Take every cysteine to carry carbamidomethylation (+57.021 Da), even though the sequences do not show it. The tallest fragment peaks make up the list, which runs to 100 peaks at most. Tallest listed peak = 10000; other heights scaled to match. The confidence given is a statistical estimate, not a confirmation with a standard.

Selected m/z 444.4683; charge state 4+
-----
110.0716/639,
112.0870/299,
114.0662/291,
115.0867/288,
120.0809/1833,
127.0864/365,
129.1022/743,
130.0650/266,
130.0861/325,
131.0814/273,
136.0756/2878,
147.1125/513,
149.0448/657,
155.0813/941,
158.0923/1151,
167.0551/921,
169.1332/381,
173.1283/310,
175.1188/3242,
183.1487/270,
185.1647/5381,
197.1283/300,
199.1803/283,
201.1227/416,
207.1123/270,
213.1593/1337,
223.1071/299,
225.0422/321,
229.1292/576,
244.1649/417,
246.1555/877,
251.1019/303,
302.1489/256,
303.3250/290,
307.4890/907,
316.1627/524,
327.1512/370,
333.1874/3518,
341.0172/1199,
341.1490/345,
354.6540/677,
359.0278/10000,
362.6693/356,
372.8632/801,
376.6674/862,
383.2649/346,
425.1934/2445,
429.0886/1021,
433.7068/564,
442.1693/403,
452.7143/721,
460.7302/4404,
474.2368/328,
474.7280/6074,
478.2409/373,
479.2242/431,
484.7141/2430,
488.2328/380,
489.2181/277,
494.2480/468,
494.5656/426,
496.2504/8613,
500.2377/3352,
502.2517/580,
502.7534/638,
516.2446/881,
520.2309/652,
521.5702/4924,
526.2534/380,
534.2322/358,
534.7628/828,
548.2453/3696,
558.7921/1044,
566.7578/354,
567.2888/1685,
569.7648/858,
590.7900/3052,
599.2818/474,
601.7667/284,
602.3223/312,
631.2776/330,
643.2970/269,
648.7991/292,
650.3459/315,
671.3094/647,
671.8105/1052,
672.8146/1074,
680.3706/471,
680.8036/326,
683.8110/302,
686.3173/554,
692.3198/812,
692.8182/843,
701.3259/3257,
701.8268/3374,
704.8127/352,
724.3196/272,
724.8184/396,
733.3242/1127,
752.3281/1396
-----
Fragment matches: 112.0870 R-NH3 immonium | 120.0809 F immonium | 136.0756 Y immonium | 158.0923 y1-NH3 | 175.1188 y1 | 185.1647 a2 | 213.1593 b2 | 229.1292 y2-NH3 | 246.1555 y2 | 302.1489 int(PGF) | 316.1627 y3-NH3 | 333.1874 y3 | 478.2409 y4-H2O | 479.2242 y4-NH3 | 496.2504 y4 | 567.2888 y5 | 599.2818 y11-CH4SO 2+ | 631.2776 y11 2+ | 672.8146 y12-CH4SO 2+ | 680.3706 y6 | 701.3259 y13-CH4SO 2+ | 701.8268 y13-CH4SO 2+ 13C | 704.8127 y12 2+ | 724.3196 y13-H2O 2+ | 724.8184 y13-NH3 2+ | 733.3242 y13 2+ | 752.3281 b7
Rank 1: LVPGFEAPVM[+15.9949]LAYSAR with a calcium ion in place of two protons (+37.947 Da) (unlocalised) (0.90)
Measured neutral mass: 1773.844 Da

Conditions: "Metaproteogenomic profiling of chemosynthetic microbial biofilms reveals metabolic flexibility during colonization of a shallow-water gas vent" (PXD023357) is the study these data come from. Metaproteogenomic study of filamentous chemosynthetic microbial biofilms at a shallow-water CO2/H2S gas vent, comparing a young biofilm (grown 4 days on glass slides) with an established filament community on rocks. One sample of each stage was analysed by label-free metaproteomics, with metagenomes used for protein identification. The sample: organism: microbial mat metagenome (Epsilon- and Gammaproteobacteria); material: filamentous microbial biofilm; setting: shallow-water marine gas vent, about 3 m depth; extract: total protein, Laemmli buffer and urea, in-gel trypsin digest; method: label-free nanoLC-MS/MS, C18, Q Exactive HF, data-dependent acquisition. enzyme=trypsin.